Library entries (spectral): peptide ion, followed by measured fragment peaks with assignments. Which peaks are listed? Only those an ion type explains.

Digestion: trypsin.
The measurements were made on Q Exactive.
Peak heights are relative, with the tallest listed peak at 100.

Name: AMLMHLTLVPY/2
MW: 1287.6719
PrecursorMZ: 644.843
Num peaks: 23
104.053 4 imm(M)
110.072 11 imm(H)
136.076 8 imm(Y)
169.134 2 int(VP-CO)
182.081 1 y1
187.144 4 int(LT-CO)
197.128 5 int(VP)
203.085 2 b2
215.139 3 int(LT)
251.150 4 int(HL)
279.134 100 y2
316.168 4 b3
382.190 3 int(LMH)
556.269 5 a5
584.261 7 b5
669.358 3 a6
697.353 8 b6
780.387 10 b7-H2O
798.397 10 b7
883.483 2 a8
893.472 8 b8-H2O
911.487 7 b8
1010.557 3 b9
Reliability: 99%

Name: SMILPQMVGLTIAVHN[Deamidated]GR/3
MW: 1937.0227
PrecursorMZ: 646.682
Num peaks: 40
175.119 7 y1
191.085 44 a2
198.123 11 int(PQ-CO)
199.181 8 int(IL-CO)
219.080 100 b2
226.118 71 int(PQ)
227.175 2 int(IL)
232.140 56 y2
242.617 2 y4²⁺
245.131 2 int(MI)
260.107 2 int(QM)
286.177 2 int(TIA)
292.149 2 y5²⁺
329.158 5 y3-H2O
332.163 60 b3
339.202 4 int(LPQ)
347.167 30 y3
357.158 39 int(PQM)
445.247 2 b4
456.225 13 int(PQMV)
470.242 5 int(LPQM)
484.224 24 y4
513.247 6 int(PQMVG)
569.322 5 y11²⁺
569.821 5 y11²⁺ 13C
583.296 15 y5
626.331 7 y12-NH3²⁺
634.842 7 y12²⁺
654.331 25 y6
690.361 4 y13-NH3²⁺
747.397 25 y14²⁺
767.418 17 y7
803.937 2 y15²⁺
868.463 25 y8
981.545 10 y9
1038.567 48 y10
1137.635 25 y11
1268.675 26 y12
1396.746 2 y13
1397.744 2 y13 13C
Reliability: 99%